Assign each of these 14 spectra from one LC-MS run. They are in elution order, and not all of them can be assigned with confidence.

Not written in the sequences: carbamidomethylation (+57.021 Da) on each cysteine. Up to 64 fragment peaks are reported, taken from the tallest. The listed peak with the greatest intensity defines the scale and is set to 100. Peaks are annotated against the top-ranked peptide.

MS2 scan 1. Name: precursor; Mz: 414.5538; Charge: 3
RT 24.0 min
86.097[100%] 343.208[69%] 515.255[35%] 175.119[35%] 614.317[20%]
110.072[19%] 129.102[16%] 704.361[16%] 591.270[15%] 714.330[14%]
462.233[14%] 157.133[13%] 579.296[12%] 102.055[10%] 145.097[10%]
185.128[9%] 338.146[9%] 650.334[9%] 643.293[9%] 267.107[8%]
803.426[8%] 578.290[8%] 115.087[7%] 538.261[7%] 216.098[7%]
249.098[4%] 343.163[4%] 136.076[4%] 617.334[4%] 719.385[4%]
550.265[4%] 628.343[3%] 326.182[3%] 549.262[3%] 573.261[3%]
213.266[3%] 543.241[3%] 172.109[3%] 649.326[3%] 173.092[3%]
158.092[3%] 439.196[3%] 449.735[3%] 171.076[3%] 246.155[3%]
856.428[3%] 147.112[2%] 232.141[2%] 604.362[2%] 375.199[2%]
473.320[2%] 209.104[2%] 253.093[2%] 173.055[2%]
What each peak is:
  86.097 L/I immonium
  343.208 y3
  515.255 y5
  175.119 y1
  614.317 b6
  102.055 E immonium
  628.343 y6
  326.182 y3-NH3
  172.109 y3^2
  158.092 y1-NH3
  246.155 y2
  173.055 int. GD
Hits:
- VKADAEIGDPAR, 90%
Mods: none | Mass error: -1.3 ppm | Share of listed intensity explained: 51%
Probable second peptide in the scan: TAEHVIESAER (3+, m/z 414.54): b2 173.092, y3 375.199, b4 439.196, y4 462.233, b5 538.261, y5 591.270, y6 704.361, y7 803.426

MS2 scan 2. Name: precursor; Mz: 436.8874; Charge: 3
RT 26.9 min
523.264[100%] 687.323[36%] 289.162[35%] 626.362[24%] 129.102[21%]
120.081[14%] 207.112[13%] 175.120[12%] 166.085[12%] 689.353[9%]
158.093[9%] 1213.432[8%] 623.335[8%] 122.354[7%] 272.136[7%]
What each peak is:
  523.264 y5
  687.323 b6
  289.162 y3
  120.081 F immonium
  175.120 y1
  158.093 y1-NH3
  272.136 y3-NH3
Hits:
- M(ox)RPTQGVSFGGR, 90%
Mods: oxidation on M1 | Mass error: -0.1 ppm | Share of listed intensity explained: 68%

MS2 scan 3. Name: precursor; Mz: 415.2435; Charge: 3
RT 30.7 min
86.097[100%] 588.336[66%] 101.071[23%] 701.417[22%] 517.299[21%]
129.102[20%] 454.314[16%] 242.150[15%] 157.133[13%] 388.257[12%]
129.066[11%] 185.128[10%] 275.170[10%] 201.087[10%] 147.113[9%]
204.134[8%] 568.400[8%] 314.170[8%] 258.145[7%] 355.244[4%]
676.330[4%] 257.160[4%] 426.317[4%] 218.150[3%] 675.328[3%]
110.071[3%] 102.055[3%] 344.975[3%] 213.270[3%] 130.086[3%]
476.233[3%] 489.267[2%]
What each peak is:
  86.097 L/I immonium
  588.336 y6
  129.102 y1-H2O
  147.113 y1
  204.134 y2
  130.086 y1-NH3
  489.267 y5
Hits:
- RSLLWVTPSGK, 90%
Mods: none | Mass error: +0.2 ppm | Share of listed intensity explained: 48%

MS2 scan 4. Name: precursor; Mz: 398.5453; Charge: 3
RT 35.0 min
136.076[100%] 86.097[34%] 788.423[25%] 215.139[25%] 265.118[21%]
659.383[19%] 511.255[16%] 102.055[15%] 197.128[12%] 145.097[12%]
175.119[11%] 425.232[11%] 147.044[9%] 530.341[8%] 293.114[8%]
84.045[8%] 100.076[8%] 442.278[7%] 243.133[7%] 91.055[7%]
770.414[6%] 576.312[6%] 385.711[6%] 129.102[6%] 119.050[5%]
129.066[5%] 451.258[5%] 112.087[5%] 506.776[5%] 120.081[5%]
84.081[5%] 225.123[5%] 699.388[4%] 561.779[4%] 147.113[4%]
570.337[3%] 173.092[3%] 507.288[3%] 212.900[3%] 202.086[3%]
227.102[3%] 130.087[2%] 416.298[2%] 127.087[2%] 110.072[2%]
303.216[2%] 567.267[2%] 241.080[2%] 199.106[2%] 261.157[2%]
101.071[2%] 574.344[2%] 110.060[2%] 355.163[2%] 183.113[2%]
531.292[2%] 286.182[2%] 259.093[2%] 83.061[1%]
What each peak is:
  136.076 Y immonium
  86.097 L/I immonium
  788.423 y6
  215.139 int. EI-CO
  265.118 a2
  659.383 y5
  102.055 E immonium
  530.341 y4
  293.114 b2
  84.045 E-H2O immonium
  243.133 int. EI
  770.414 y6-H2O
  385.711 y6-H2O^2
  129.102 y1-H2O
  451.258 y7^2
  112.087 R-NH3 immonium
  506.776 y8-H2O^2
  84.081 K-NH3 immonium
  225.123 int. EI-H2O
  147.113 y1
  130.087 y1-NH3
  416.298 y3
  303.216 y2
  241.080 int. EE-H2O
  259.093 int. EE
Hits:
- YEIEENLRK, 99%
Mods: none | Mass error: +4.4 ppm | Share of listed intensity explained: 67%

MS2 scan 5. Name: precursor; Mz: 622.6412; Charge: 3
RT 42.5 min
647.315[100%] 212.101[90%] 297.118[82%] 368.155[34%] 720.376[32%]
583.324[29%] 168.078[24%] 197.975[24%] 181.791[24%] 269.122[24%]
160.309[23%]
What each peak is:
  647.315 b7
  297.118 b4-NH3
  368.155 b5-NH3
  720.376 y6-CH4SO
  583.324 y5-CH4SO
  168.078 b2-H2O
Hits:
- QGAGAVYLNAHHPDIM(ox)R, 60%

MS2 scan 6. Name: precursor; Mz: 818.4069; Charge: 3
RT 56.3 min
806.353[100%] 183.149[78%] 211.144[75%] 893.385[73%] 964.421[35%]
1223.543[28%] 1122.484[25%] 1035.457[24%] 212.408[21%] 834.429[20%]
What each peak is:
  806.353 y8
  183.149 int. PL-CO
  211.144 int. PL
  893.385 y9
  964.421 y10
  1223.543 y13
  1122.484 y12
  1035.457 y11
Hits:
- SVPLPEKAPDPVTSAASPDSADSSK, 90%
Mods: none | Mass error: +0.8 ppm | Share of listed intensity explained: 91%

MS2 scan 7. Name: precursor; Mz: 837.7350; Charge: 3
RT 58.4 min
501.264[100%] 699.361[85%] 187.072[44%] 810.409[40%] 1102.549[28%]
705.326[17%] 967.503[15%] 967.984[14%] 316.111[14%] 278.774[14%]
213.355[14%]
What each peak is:
  501.264 y5
  699.361 y7
  187.072 b2
  810.409 y8-NH3
  1102.549 y10
  705.326 b12^2
  967.503 y17^2
  316.111 b3
Hits:
- GEEFDPQRHEAIFQQPTPGAEK, 90%
Mods: none | Mass error: +0.2 ppm | Share of listed intensity explained: 89%

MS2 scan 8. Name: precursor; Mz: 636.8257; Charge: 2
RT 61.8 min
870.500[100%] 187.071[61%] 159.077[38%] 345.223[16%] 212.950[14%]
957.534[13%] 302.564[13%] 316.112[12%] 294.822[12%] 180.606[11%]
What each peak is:
  870.500 y8
  187.071 b2
  159.077 a2
Hits:
- DADTLGSLIDPR, 60%

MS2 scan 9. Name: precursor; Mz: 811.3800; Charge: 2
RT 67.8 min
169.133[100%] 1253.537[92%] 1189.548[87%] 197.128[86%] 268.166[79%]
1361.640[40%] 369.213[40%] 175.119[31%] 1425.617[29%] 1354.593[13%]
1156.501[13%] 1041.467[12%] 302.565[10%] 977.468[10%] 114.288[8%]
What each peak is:
  169.133 a2
  1253.537 y10
  1189.548 y10-CH4SO
  197.128 b2
  268.166 b3
  1361.640 y12-CH4SO
  369.213 b4
  175.119 y1
  1354.593 y11
  1156.501 y9
  1041.467 y8
  977.468 y8-CH4SO
Hits:
- PVATPDQYAEM(ox)LDR, 90%
Mods: oxidation on M11 | Mass error: +0.0 ppm | Share of listed intensity explained: 93%

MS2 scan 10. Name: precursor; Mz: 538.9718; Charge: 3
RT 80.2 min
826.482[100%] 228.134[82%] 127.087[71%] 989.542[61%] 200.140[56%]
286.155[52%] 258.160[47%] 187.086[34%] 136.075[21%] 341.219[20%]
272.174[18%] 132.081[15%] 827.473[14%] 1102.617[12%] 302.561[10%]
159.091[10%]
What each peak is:
  826.482 y7
  228.134 int. IN
  989.542 y8
  200.140 int. IN-CO
  286.155 b2
  258.160 a2
  136.075 Y immonium
  341.219 int. INI
  1102.617 y9
  159.091 W immonium
Hits:
- VWINIYPDRPLTK, 90%
Mods: none | Mass error: +0.4 ppm | Share of listed intensity explained: 74%

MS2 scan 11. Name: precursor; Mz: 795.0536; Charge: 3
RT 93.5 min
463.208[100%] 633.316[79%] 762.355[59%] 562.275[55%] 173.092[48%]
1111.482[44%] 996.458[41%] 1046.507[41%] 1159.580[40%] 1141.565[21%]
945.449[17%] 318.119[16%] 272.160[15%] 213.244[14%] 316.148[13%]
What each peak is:
  463.208 y4
  633.316 y6
  762.355 y7
  562.275 y5
  1111.482 y10
  996.458 y9
  1046.507 b10
  1159.580 b11
  1141.565 b11-H2O
  945.449 b9
  318.119 y2-NH3
  316.148 b3
Hits:
- LSDGTEKDVTIIDSFEAVGACR, 90%
Mods: only the fixed ones | Mass error: +0.7 ppm | Share of listed intensity explained: 87%

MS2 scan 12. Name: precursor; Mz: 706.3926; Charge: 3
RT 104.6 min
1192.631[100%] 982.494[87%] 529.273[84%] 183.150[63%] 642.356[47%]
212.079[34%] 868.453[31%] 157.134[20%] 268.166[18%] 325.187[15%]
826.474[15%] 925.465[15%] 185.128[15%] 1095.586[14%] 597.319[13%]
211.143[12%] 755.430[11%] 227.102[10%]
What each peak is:
  1192.631 y11
  982.494 y9
  529.273 y4
  183.150 int. PL-CO
  642.356 y5
  868.453 y7
  157.134 a2
  268.166 int. AVP
  325.187 int. PLGG
  826.474 b9
  925.465 y8
  185.128 b2
  1095.586 y10
  211.143 int. PL
  755.430 b8
  227.102 int. PE
Hits:
- ALLDTAAVAVPLGGPELPQER, 99%
Mods: none | Mass error: +1.5 ppm | Share of listed intensity explained: 92%

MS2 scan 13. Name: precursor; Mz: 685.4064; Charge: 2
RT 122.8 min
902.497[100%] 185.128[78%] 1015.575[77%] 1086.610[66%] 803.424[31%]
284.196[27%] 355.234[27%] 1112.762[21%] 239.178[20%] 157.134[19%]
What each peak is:
  902.497 y8
  185.128 b2
  1015.575 y9
  1086.610 y10
  803.424 y7
  284.196 b3
  355.234 b4
  157.134 a2
Hits:
- LAVALVEEIISGR, 90%
Mods: none | Mass error: +0.4 ppm | Share of listed intensity explained: 91%

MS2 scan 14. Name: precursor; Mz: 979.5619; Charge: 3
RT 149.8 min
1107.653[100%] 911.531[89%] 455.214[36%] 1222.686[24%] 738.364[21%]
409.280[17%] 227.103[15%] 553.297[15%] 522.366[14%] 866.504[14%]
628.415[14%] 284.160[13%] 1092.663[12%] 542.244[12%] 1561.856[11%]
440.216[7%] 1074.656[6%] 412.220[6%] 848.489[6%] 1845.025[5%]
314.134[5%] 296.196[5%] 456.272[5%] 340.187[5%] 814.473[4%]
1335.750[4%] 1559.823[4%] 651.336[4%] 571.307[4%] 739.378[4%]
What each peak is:
  1107.653 y10
  911.531 y8
  455.214 int. PELD
  1222.686 y11
  409.280 int. LPVV
  227.103 int. PE
  553.297 b6-H2O
  522.366 int. PVVLL
  866.504 b9
  628.415 y5
  284.160 int. PVS
  1092.663 b11
  1561.856 y14
  440.216 b5-H2O
  1074.656 b11-H2O
  848.489 b9-H2O
  1845.025 y17
  314.134 int. SPE
  296.196 int. PVV
  456.272 y8^2
  340.187 int. PEL
  814.473 y7
  1335.750 y12
  651.336 int. PELDPV
  571.307 b6
Hits:
- EGTGILPVVLLPVSPELDPVPADLQIVR, 90%
Mods: none | Mass error: +0.2 ppm | Share of listed intensity explained: 90%

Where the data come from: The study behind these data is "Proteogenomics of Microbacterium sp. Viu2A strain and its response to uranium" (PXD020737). Sample source (organism): Microbacterium sp. Shotgun proteomics of the bacterium Microbacterium sp. Viu2A exposed to 10 µM uranyl nitrate versus an unexposed control. Cells were sampled 30 min, 4 h and 24 h after exposure, and proteins were identified against a database derived from the strain's complete genome. Sample details: strain: Viu2A. Digestion was done with trypsin. The experiment used Q Exactive HF as its mass spectrometer.